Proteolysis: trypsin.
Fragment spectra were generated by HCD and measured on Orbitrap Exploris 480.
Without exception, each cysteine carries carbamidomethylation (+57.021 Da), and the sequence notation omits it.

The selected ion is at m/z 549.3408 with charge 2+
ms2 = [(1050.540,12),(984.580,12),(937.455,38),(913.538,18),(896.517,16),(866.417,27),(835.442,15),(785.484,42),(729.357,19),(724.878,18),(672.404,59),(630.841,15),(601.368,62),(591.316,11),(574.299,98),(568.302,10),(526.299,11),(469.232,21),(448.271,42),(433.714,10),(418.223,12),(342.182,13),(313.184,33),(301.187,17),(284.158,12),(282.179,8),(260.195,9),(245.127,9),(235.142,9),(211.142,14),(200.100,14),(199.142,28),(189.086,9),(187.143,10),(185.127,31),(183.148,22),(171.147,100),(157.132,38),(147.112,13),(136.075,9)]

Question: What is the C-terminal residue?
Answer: It is lysine (K).

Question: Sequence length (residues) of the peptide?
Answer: Peptide length = 10 residues.

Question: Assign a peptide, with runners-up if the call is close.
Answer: LAQLAPMLLK, probability 99%

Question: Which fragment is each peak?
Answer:
  147.11 y1+
  157.13 a2+
  185.13 b2+
  260.20 y2+
  282.18 int(LAP)
  301.19 y5++
  313.18 b3+
  342.18 int(PML)
  601.37 y5+
  672.40 y6+
  785.48 y7+
  896.52 y8-NH3+
  913.54 y8+
  984.58 y9+

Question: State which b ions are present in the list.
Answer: b2 and b3.